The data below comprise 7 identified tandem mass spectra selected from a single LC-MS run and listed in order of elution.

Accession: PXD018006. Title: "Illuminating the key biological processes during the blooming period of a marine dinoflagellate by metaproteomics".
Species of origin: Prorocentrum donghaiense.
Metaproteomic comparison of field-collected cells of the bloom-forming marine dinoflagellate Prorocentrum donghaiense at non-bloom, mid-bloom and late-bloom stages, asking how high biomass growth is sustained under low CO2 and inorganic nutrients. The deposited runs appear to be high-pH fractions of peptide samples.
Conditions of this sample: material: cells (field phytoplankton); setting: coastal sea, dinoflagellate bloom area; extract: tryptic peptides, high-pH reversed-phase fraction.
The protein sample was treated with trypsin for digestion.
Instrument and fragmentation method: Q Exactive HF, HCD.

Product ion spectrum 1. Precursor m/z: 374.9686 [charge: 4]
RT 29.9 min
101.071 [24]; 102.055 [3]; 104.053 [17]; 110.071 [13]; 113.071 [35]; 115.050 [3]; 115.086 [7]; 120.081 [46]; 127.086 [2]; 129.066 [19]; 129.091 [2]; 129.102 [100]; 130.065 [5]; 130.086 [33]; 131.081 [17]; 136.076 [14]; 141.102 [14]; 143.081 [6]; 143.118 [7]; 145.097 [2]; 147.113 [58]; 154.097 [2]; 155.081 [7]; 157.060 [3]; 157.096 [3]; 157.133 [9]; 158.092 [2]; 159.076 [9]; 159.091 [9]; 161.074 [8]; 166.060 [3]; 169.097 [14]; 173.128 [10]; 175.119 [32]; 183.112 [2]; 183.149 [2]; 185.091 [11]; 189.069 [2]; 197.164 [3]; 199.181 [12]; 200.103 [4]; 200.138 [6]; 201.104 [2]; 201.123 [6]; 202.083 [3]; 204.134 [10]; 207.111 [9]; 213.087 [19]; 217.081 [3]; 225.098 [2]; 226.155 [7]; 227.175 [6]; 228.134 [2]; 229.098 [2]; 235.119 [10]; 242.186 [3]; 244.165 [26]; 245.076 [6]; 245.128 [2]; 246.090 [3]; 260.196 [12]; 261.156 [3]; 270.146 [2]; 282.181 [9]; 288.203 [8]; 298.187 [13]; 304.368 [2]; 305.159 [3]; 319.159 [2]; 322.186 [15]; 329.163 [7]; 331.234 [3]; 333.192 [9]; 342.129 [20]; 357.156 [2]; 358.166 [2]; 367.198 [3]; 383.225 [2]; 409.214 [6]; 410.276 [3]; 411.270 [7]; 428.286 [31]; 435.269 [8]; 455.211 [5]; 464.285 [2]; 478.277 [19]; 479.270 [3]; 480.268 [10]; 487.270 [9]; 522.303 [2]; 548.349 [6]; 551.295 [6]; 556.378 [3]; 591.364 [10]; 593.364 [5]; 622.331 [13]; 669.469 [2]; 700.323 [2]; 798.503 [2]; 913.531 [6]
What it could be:
- KMGGLPDELKPALK | 99%
Monoisotopic mass: 1495.8432 Da
Precursor error: +1.4 ppm
Bonds covered: 9 of 13
Protein: Uncharacterized protein (PCOR1329_LOCUS64377, A0ABN9W615)
Matched peaks:
m/z 102.055: imm E
m/z 104.053: imm M
m/z 129.102: y1-18
m/z 130.086: y1-17
m/z 147.113: y1
m/z 242.186: y2-18
m/z 260.196: y2
m/z 331.234: y3
m/z 357.156: b4-17
m/z 410.276: y4-18
m/z 428.286: y4
m/z 487.270: b5
m/z 556.378: y5
m/z 669.469: y6
m/z 798.503: y7
m/z 913.531: y8

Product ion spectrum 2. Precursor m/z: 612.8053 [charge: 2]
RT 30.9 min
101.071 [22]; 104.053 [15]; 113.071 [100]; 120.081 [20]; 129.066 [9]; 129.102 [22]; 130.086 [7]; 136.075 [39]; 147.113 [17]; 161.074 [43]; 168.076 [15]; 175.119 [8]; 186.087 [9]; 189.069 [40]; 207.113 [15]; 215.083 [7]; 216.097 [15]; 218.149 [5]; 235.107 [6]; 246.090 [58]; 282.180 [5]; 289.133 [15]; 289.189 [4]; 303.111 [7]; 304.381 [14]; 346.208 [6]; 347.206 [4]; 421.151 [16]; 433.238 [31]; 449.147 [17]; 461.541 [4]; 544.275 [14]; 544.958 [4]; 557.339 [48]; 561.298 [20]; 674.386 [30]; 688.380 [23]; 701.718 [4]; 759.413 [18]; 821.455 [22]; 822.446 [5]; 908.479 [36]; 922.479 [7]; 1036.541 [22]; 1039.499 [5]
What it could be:
- GMGASFLQSGAAK | 99%
Monoisotopic mass: 1223.5969 Da
Precursor error: -0.7 ppm
Bonds covered: 11 of 12
Protein: Uncharacterized protein (PCOR1329_LOCUS42600, A0ABN9TV18)
Matched peaks:
m/z 101.071: imm Q
m/z 104.053: imm M
m/z 120.081: imm F
m/z 129.066: internal GA
m/z 129.102: y1-18
m/z 130.086: y1-17
m/z 147.113: y1
m/z 161.074: a2
m/z 189.069: b2
m/z 207.113: internal SF-28
m/z 216.097: internal QS
m/z 218.149: y2
m/z 235.107: internal SF
m/z 246.090: b3
m/z 289.189: y3
m/z 346.208: y4
m/z 433.238: y5
m/z 544.275: y6-17
m/z 561.298: y6
m/z 674.386: y7
m/z 821.455: y8
m/z 908.479: y9
m/z 1036.541: y11

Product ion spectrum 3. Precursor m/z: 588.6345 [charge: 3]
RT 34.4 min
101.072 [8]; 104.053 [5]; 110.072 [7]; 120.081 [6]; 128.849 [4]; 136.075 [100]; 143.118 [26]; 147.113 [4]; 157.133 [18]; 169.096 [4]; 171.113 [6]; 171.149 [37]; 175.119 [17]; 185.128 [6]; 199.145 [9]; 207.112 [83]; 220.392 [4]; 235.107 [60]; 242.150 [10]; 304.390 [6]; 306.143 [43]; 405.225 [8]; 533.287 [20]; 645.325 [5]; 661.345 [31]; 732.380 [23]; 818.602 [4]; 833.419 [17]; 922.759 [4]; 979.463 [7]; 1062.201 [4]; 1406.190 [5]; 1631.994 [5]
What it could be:
- AYAIGINNNTAQQVMR | 99%
Monoisotopic mass: 1762.8785 Da
Precursor error: +1.8 ppm
Bonds covered: 8 of 15
Protein: Proteasome subunit alpha type (PCOR1329_LOCUS74606, A0ABN9XD43)
Matched peaks:
m/z 101.072: imm Q
m/z 104.053: imm M
m/z 136.075: imm Y
m/z 143.118: internal IG-28
m/z 157.133: internal AI-28
m/z 171.113: internal IG
m/z 175.119: y1
m/z 185.128: internal AI
m/z 207.112: a2
m/z 235.107: b2
m/z 242.150: internal AIG
m/z 306.143: b3
m/z 405.225: y3
m/z 533.287: y4
m/z 661.345: y5
m/z 732.380: y6
m/z 833.419: y7

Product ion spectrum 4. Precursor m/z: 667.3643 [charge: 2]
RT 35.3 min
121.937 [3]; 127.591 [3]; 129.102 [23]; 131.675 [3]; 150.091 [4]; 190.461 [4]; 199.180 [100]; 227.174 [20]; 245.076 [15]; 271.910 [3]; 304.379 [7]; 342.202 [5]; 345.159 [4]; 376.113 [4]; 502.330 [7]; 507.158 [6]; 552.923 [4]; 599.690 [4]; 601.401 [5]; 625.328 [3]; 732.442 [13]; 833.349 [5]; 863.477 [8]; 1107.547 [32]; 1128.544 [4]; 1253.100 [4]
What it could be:
- LIDEMMVNLKK | 99%
Monoisotopic mass: 1332.7145 Da
Precursor error: -0.4 ppm
Bonds covered: 6 of 10
Matched peaks:
m/z 129.102: y1-18
m/z 199.180: a2
m/z 227.174: b2
m/z 245.076: internal DE
m/z 342.202: b3
m/z 345.159: internal MVN
m/z 376.113: internal DEM
m/z 502.330: y4
m/z 507.158: internal DEMM
m/z 601.401: y5
m/z 732.442: y6
m/z 863.477: y7
m/z 1107.547: y9

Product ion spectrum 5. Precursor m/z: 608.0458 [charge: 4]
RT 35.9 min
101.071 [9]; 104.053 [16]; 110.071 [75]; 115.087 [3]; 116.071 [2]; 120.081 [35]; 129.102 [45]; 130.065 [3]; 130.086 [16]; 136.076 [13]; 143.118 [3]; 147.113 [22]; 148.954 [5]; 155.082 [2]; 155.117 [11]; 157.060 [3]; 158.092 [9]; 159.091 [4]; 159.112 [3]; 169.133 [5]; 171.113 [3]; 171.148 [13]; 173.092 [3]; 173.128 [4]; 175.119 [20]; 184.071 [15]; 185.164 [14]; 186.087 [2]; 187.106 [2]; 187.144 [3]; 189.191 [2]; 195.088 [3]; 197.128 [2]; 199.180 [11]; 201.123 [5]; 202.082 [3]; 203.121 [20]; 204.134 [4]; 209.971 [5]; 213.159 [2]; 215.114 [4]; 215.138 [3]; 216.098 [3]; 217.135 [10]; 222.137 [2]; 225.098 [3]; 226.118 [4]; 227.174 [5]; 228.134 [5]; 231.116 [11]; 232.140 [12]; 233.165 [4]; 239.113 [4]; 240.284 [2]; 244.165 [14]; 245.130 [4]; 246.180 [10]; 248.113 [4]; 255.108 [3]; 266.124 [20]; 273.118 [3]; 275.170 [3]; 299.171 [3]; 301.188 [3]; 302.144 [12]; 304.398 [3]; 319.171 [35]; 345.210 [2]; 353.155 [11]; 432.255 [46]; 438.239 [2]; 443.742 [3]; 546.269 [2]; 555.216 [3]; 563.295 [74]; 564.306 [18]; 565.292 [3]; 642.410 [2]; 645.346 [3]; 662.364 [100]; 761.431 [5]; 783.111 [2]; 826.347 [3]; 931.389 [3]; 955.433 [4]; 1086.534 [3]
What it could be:
- AGHSSDFTQHTGGLANSVVMLSGR | 90%
Monoisotopic mass: 2428.1554 Da
Precursor error: -0.5 ppm
Bonds covered: 11 of 23
Protein: EIF3F/CSN6-like C-terminal domain-containing protein (PCOR1329_LOCUS3097, A0ABN9PIA1)
Matched peaks:
m/z 101.071: a2
m/z 104.053: imm M
m/z 110.071: imm H
m/z 120.081: imm F
m/z 143.118: internal GL-28
m/z 158.092: y1-17
m/z 159.112: internal SV-28
m/z 171.113: internal GL
m/z 173.128: internal LS-28
m/z 175.119: y1
m/z 184.071: internal NS-18
m/z 186.087: internal AN
m/z 187.106: internal SV
m/z 195.088: internal GH
m/z 201.123: internal LS
m/z 202.082: internal NS
m/z 203.121: internal VM-28
m/z 215.114: y2-17
m/z 216.098: internal TGG
m/z 217.135: internal ML-28
m/z 225.098: internal HS
m/z 228.134: internal GGL
m/z 231.116: internal VM
m/z 232.140: y2
m/z 239.113: internal HT
m/z 245.130: internal ML
m/z 248.113: b3-18
m/z 255.108: internal ANS-18
m/z 266.124: b3
m/z 273.118: internal ANS
m/z 299.171: internal LAN
m/z 302.144: y3-17
m/z 319.171: y3
m/z 353.155: b4
m/z 432.255: y4
m/z 546.269: y5-17
m/z 555.216: b6
m/z 563.295: y5
m/z 662.364: y6
m/z 761.431: y7
m/z 931.389: b9

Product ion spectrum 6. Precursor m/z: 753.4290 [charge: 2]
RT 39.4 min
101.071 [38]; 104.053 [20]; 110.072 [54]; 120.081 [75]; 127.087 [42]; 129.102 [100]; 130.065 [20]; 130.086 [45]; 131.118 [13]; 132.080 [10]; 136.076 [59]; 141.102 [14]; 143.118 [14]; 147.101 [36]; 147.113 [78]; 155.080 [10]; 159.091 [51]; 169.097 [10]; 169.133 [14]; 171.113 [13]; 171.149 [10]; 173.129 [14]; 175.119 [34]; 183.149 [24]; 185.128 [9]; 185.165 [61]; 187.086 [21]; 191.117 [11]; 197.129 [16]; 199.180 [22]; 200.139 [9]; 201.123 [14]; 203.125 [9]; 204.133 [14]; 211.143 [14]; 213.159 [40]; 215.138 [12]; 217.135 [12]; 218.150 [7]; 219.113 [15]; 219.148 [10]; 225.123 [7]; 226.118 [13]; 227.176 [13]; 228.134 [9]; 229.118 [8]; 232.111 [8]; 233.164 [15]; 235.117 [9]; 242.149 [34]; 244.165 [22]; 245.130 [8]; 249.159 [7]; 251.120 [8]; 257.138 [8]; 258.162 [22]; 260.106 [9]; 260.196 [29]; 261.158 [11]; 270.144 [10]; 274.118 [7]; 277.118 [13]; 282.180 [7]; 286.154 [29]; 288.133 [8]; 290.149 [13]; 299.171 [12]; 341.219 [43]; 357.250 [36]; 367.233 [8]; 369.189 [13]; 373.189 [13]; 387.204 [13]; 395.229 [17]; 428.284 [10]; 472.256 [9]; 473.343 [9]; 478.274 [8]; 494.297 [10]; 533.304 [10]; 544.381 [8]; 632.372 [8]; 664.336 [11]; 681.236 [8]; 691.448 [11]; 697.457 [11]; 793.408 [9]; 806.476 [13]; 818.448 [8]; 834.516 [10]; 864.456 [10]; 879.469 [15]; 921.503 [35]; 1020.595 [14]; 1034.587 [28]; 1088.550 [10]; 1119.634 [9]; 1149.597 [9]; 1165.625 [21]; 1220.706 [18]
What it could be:
- VWTVDAHGVLAPLK | 99%
Monoisotopic mass: 1504.8402 Da
Precursor error: +2.2 ppm
Bonds covered: 9 of 13
Protein: Uncharacterized protein (PCOR1329_LOCUS1571, A0ABN9PD43)
Matched peaks:
m/z 110.072: imm H
m/z 129.102: y1-18
m/z 130.086: y1-17
m/z 147.113: y1
m/z 159.091: imm W
m/z 258.162: a2
m/z 260.196: y2
m/z 282.180: internal LAP
m/z 286.154: b2
m/z 341.219: internal GVLA
m/z 357.250: y3
m/z 369.189: b3-18
m/z 387.204: b3
m/z 428.284: y4
m/z 697.457: y7
m/z 834.516: y8
m/z 1020.595: y10
m/z 1119.634: y11
m/z 1149.597: b11
m/z 1220.706: y12

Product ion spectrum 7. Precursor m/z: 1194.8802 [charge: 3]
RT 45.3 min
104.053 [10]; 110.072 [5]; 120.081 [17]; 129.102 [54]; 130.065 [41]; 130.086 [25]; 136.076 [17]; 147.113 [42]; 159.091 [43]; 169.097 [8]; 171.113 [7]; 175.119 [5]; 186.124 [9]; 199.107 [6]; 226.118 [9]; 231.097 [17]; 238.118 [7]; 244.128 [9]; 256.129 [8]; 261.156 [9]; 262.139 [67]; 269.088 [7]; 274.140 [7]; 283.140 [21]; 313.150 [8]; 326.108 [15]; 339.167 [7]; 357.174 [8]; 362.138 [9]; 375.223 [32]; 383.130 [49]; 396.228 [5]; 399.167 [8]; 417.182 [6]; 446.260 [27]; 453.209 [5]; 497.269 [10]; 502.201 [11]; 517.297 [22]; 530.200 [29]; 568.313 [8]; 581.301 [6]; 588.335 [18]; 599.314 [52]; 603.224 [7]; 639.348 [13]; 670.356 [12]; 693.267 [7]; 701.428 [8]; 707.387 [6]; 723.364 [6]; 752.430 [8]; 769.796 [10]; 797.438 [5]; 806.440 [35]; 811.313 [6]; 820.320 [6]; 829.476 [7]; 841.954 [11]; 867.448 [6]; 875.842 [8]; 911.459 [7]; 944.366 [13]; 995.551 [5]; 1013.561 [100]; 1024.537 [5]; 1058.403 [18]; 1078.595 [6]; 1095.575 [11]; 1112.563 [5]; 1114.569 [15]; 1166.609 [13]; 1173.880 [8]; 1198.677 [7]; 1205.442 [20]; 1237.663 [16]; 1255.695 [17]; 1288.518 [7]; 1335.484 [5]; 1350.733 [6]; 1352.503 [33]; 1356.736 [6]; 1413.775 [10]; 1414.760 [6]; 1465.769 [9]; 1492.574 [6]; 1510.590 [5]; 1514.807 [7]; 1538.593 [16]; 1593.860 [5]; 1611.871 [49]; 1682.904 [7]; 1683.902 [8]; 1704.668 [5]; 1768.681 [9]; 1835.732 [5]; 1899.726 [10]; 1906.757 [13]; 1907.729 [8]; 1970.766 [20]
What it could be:
- NNGGGFYNHNMFWTEMAPTGTGGKPSGALAAAIDK | 90%
Monoisotopic mass: 3581.6456 Da
Precursor error: -7.5 ppm
Bonds covered: 15 of 34
Protein: Superoxide dismutase [Fe] (PCOR1329_LOCUS74928, A0ABN9XBY3)
Matched peaks:
m/z 104.053: imm M
m/z 110.072: imm H
m/z 120.081: imm F
m/z 129.102: y1-18
m/z 130.086: y1-17
m/z 136.076: imm Y
m/z 147.113: y1
m/z 159.091: imm W
m/z 169.097: internal AP
m/z 171.113: internal PT-28
m/z 186.124: internal GK
m/z 199.107: internal PT
m/z 231.097: internal TE
m/z 238.118: internal PTG-18
m/z 244.128: y2-18
m/z 256.129: internal PTG
m/z 262.139: y2
m/z 269.088: b3-17
m/z 313.150: internal PSGA
m/z 326.108: b4-17
m/z 357.174: internal PTGT
m/z 362.138: internal TEM
m/z 375.223: y3
m/z 383.130: b5-17
m/z 446.260: y4
m/z 497.269: internal PSGALA
m/z 517.297: y5
m/z 530.200: b6-17
m/z 588.335: y6
m/z 670.356: y15-17^2
m/z 693.267: b7-17
m/z 707.387: y16^2
m/z 797.438: y18-18^2
m/z 806.440: y18^2
m/z 829.476: y9
m/z 841.954: y19^2
m/z 944.366: b9-17
m/z 995.551: y11-18
m/z 1013.561: y11
m/z 1058.403: b10-17
m/z 1198.677: y13
m/z 1255.695: y14
m/z 1356.736: y15
m/z 1413.775: y16
m/z 1514.807: y17
m/z 1593.860: y18-18
m/z 1611.871: y18
m/z 1682.904: y19
m/z 1683.902: y19+i